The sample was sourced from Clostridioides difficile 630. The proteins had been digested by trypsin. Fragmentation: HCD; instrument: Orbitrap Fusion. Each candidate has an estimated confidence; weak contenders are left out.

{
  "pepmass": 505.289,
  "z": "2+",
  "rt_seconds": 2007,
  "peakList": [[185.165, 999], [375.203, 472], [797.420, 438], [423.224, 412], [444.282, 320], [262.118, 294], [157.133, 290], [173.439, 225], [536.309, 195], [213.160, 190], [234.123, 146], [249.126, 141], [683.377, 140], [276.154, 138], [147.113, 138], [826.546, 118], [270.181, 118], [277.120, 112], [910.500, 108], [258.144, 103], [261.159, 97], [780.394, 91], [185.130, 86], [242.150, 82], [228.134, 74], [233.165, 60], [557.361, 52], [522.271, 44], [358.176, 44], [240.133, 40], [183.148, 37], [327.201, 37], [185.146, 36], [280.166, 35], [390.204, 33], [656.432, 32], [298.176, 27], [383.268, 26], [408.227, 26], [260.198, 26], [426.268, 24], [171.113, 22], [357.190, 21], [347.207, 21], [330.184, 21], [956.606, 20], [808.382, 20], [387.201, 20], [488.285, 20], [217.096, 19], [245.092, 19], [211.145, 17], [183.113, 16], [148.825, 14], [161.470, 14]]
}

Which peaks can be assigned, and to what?
  147.113 y1 +K
  276.154 y2 +E
  423.224 y3 +F
  536.309 y4 +L
  683.377 y5 +F
  797.420 y6 +N
  910.500 y7 +I
  213.160 b2 +VI
  327.201 b3 +N
  258.144 y2-H2O
  780.394 y6-NH3
  390.204 y6-H2O^2+
  185.165 a2
  228.134 internal-IN
  233.165 internal-FL-CO
  234.123 internal-NF-CO
  261.159 internal-FL
  262.118 internal-NF
  277.120 internal-FE
  375.203 internal-INF
  408.227 internal-FLF
  488.285 internal-INFL
  522.271 internal-NFLF

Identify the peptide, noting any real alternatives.
* VINFLFEK (prob. 0.99)

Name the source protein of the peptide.
Ribonuclease J (rnj, Q18BF6), residues 347 to 354.